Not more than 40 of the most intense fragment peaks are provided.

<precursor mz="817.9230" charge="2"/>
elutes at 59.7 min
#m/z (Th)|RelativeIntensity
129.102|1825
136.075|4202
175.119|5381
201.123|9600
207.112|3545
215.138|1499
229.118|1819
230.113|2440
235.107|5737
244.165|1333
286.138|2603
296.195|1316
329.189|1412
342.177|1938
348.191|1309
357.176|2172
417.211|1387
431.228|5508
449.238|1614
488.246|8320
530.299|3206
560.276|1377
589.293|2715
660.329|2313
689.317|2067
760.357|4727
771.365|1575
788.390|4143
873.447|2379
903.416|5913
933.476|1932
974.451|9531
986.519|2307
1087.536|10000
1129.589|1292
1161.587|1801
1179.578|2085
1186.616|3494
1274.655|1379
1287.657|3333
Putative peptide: AYLTVLADQATPTN[Deamidated]R [confident, 98%]
PTMs: deamidation on N14
Precursor mass error: +0.2 ppm
Bond coverage: 11 of 14
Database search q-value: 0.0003
Protein match: Neurofascin (NFASC, O94856)
Location: 605-619
Stretches of unproven order: A1-Y2, P12-N14
Annotation:
| m/z | ion |
|---|---|
| 136.08 | Imm-Y |
| 175.12 | y1 |
| 201.12 | int(TV) |
| 207.11 | a2 |
| 215.14 | int(LT) |
| 235.11 | b2 |
| 348.19 | b3 |
| 431.23 | b4-H2O |
| 449.24 | b4 |
| 488.25 | y4 |
| 530.30 | b5-H2O |
| 589.29 | y5 |
| 660.33 | y6 |
| 771.37 | y7-NH3 |
| 788.39 | y7 |
| 903.42 | y8 |
| 974.45 | y9 |
| 1087.54 | y10 |
| 1129.59 | b11-H2O |
| 1287.66 | y12 |

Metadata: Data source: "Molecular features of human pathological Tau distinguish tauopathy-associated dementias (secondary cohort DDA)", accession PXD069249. In terms of species, the sample is from Homo sapiens. Sample details: material: brain tissue, Brodmann area 39; extract: sarkosyl-insoluble fraction; clinical group: Pick's disease. Enzyme used for proteolysis: trypsin. Instrument: Q Exactive HF; fragmentation: HCD.